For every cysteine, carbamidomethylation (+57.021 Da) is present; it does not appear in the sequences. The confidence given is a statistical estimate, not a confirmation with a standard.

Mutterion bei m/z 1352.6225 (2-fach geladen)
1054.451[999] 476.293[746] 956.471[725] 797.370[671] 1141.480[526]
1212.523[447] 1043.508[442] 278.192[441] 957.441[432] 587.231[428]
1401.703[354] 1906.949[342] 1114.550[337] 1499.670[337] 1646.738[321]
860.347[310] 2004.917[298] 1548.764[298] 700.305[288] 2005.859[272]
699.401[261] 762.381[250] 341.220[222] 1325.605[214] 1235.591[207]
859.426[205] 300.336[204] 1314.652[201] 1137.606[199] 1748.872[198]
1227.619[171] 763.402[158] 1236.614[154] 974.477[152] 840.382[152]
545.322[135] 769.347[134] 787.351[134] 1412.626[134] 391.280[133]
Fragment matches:
* 278.192 = y2+ +PR(+6)
* 476.293 = y4+ +PT
* 797.370 = y7+ +PGS(ph)
* 1054.451 = y9+ +PC
* 1141.480 = y10+ +S
* 1212.523 = y11+ +A
* 1325.605 = y12+ +L
* 1412.626 = y13+ +S
* 1499.670 = y14+ +S
* 1646.738 = y15+ +F
* 587.231 = b6+
* 787.351 = b8+ +IS
* 2004.917 = b20+
* 545.322 = y5-H3PO4+
* 859.426 = y8-H3PO4+
* 956.471 = y9-H3PO4+
* 1043.508 = y10-H3PO4+
* 1114.550 = y11-H3PO4+
* 1227.619 = y12-H3PO4+
* 1314.652 = y13-H3PO4+
* 1401.703 = y14-H3PO4+
* 1548.764 = y15-H3PO4+
* 1748.872 = y17-H3PO4+
* 1906.949 = y19-H3PO4+
* 769.347 = b8-H2O+
* 840.382 = b9-H2O+
Likeliest peptide: DGDELGISASLFSSLASPCPGS(ph)PTPR(+6), 95%
Chemical formula: C105[13C]6H177N30O44PS
Precursor mass error: +4.1 ppm
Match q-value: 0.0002
Organism: Homo sapiens
Precursor neutral mass: 2703.230 Da
Order not shown by the fragments: D1-G6, I7-S8, A9-L11, P18-C19, G21-S22, P23-T24, P25-R26

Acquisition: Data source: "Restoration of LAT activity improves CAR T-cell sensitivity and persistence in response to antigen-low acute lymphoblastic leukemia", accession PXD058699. Sample organism: Homo sapiens. The sample: strain: Jurkat (CD22BBz CAR clone) co-incubated with NALM6; material: cells; time: 15 min co-incubation; extract: phosphopeptides (TiO2 and Fe-NTA enrichment); fraction: high pH fraction 11. Protein cleavage by trypsin. MS2 spectra: HCD, acquired on Q Exactive HF-X.